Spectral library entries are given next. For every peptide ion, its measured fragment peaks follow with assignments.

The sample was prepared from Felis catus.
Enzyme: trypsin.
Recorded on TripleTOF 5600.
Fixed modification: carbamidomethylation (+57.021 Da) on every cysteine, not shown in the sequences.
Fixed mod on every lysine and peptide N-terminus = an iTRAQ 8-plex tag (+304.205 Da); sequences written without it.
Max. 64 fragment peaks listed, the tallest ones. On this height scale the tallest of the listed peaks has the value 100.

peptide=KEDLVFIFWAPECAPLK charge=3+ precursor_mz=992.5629
130.064 <6>, 139.087 <5>
141.092 <6>, 145.104 <9>
147.108 <5>, 149.116 <5>
159.091 <9> (W immonium), 199.109 <7>
201.183 <15>, 203.183 <7>
205.189 <8>, 219.193 <9>
221.195 <8>, 223.201 <6>
227.102 <11> (int PE), 305.210 <8> (whole tag)
334.155 <5> (int FW), 387.134 <15> (int PEC)
405.188 <5> (int FWA), 451.314 <32> (y1+)
458.171 <8> (int APEC), 490.791 <4>
559.815 <4> (y7++), 564.394 <5> (y2+)
596.862 <5>, 597.399 <5>
661.451 <59> (y3+), 661.479 <16>
662.422 <4>, 662.471 <4>
727.472 <7>, 732.477 <9>
732.504 <8> (y4+), 737.509 <17> (b1+)
892.524 <11> (y5+), 981.547 <4>
981.578 <45>, 981.583 <10> (b3+)
1094.645 <7>, 1094.656 <33>
1094.672 <5> (b4+), 1095.685 <7> (b4+ 13C)
1118.574 <9>, 1118.610 <45> (y7+)
1118.638 <29>, 1118.664 <5>
1165.731 <14> (a5+), 1189.624 <10>
1189.647 <12> (y8+), 1189.676 <5>
1193.710 <11>, 1193.721 <63> (b5+)
1193.749 <10>, 1312.784 <12>
1312.826 <5>, 1321.798 <4>
1340.754 <7>, 1340.802 <100> (b6+)
1453.834 <9>, 1453.862 <6>
1453.880 <39> (b7+), 1453.926 <5>
1600.957 <23> (b8+), 1858.078 <10> (b10+)
ID confidence: high

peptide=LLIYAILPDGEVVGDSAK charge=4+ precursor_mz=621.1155
136.077 <29> (Y immonium), 139.088 <6>
141.095 <5>, 143.106 <12>
145.106 <13>, 147.112 <5>
167.083 <8>, 175.120 <10>
183.151 <9>, 184.109 <5>
185.093 <5>, 201.184 <14>
203.186 <6>, 205.191 <5>
212.105 <23>, 213.089 <15>
219.195 <10>, 221.196 <4>
270.110 <16> (int PDG), 302.099 <5> (int DGE)
304.227 <4>, 305.211 <20> (whole tag)
353.147 <6>, 359.172 <6>
371.157 <10>, 381.142 <6>
385.221 <6>, 390.300 <13> (a1+)
399.153 <29>, 402.245 <4>
418.295 <100> (b1+), 451.317 <26> (y1+)
461.337 <5>, 470.224 <8>
489.332 <92>, 498.219 <15> (int PDGEV)
503.384 <6> (a2+), 515.330 <6>
522.353 <10> (y2+), 531.378 <59> (b2+)
574.418 <13>, 602.412 <86>
609.386 <10> (y3+), 616.469 <7> (a3+)
644.461 <63> (b3+), 689.394 <30>
699.468 <5>, 724.414 <4> (y4+)
781.433 <15> (y5+), 807.520 <31>
807.528 <5> (b4+), 812.551 <12>
836.462 <11>, 837.465 <12>
878.562 <42> (b5+), 880.494 <6> (y6+)
950.497 <8>, 951.507 <17>
991.644 <16> (b6+), 1031.537 <4>
1047.553 <15>, 1048.558 <37>
1049.583 <4>, 1104.729 <6> (b7+)
ID confidence: high

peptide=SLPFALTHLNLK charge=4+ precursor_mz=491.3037
102.056 <7>, 103.057 <10>
110.073 <20> (H immonium), 129.104 <6>
136.076 <10>, 139.088 <11>
141.094 <13>, 143.101 <16>
143.111 <11>, 145.102 <19>
145.113 <11>, 147.110 <15>
149.118 <11>, 159.100 <9>
163.110 <7>, 191.121 <9>
201.185 <64>, 203.185 <30>
205.191 <23>, 215.123 <7>
217.135 <15>, 219.114 <6>
219.194 <28>, 221.195 <18>
223.204 <11>, 239.116 <12>
241.080 <15>, 245.126 <11>
259.095 <7>, 305.211 <37> (whole tag)
316.166 <12>, 323.217 <9>
345.255 <7>, 362.231 <7>
374.235 <53>, 388.286 <11>
392.244 <39> (b1+), 440.282 <6>
451.317 <100> (y1+), 477.336 <11> (a2+)
487.304 <10>, 505.321 <15> (b2+)
505.337 <12>, 517.820 <6>
527.316 <7>, 527.334 <9>
536.325 <6>, 564.394 <21> (y2+)
661.425 <7> (y3-NH3+), 678.443 <14> (y3+)
730.438 <6>, 737.509 <44>
791.516 <7> (y4+), 808.585 <8>
836.585 <15>, 837.576 <8>
965.623 <11>, 966.596 <8>
1035.656 <9>, 1054.652 <10>
1167.734 <7>, 1293.799 <6>
1552.918 <7> (y11-H2O+), 1554.884 <7>
ID confidence: high

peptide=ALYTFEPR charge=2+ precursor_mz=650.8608
110.073 <5>, 136.077 <10> (Y immonium)
139.086 <4>, 141.097 <5>
143.105 <9>, 145.100 <5>
145.110 <4>, 147.112 <6>
149.117 <5>, 158.093 <7> (y1-NH3+)
159.105 <3>, 163.110 <3>
175.120 <24> (y1+), 201.184 <19>
203.184 <8>, 205.190 <8>
219.194 <10>, 221.195 <4>
223.201 <4>, 247.109 <3>
249.126 <3>, 254.159 <3> (y2-H2O+)
255.146 <30> (y2-NH3+), 272.172 <93> (y2+)
304.228 <6>, 305.209 <8>
348.251 <3> (a1+), 366.175 <4>
376.249 <44> (b1+), 404.275 <4>
451.306 <3>, 451.328 <4>
461.339 <7> (a2+), 489.330 <23> (b2+)
548.282 <5> (y4+), 685.410 <3>
735.442 <4> (b4-H2O+), 753.433 <4>
753.454 <4> (b4+), 812.360 <3>
812.393 <14> (y6+), 900.497 <4> (b5+)
925.455 <16>, 925.481 <13> (y7+)
952.494 <3>, 996.450 <3>
996.482 <24>, 996.519 <52>
996.549 <22>, 1029.546 <15> (b6+)
1029.579 <7>, 1030.567 <5>
1082.496 <5>, 1082.532 <7>
1082.576 <4>, 1152.587 <5>
1152.647 <4>, 1154.610 <4>
1156.581 <4>, 1156.618 <10>
1156.662 <4>, 1158.605 <9>
1158.637 <4>, 1300.718 <100> (p+)
ID confidence: high

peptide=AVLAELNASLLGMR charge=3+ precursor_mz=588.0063
102.055 <6> (E immonium), 136.076 <18>
139.087 <7>, 141.096 <8>
143.110 <16>, 145.107 <9>
147.113 <7>, 149.118 <8>
158.095 <17> (y1-NH3+), 159.092 <9>
173.130 <10>, 175.118 <29> (y1+)
183.114 <8>, 186.089 <8>
197.130 <9>, 201.088 <12> (int AE)
201.128 <8>, 201.185 <26>
203.185 <11>, 205.192 <8>
215.140 <8>, 219.194 <18>
221.194 <10>, 223.203 <8>
228.136 <11> (int LN), 255.107 <6>
304.227 <8>, 305.209 <7>
305.211 <23> (whole tag), 346.151 <15> (y3-NH3+)
362.239 <9>, 363.177 <12> (y3+)
376.248 <92> (b1+), 404.279 <7>
418.290 <7>, 418.305 <8>
420.235 <13>, 447.315 <11> (a2+)
451.313 <24>, 451.333 <13>
475.301 <46>, 475.319 <100> (b2+)
476.264 <23> (y4+), 481.307 <7>
509.305 <12>, 558.352 <8>
598.375 <9>, 659.403 <8>
659.428 <21>, 659.451 <18>
676.378 <29> (y6+), 676.404 <10>
719.400 <12>, 723.430 <8>
747.411 <13> (y7+), 747.438 <13>
788.459 <26>, 788.476 <16> (b5+)
788.492 <24>, 788.515 <11>
844.438 <12> (y8-NH3+), 861.458 <22> (y8+)
861.479 <16>, 974.571 <7>
ID confidence: fairly high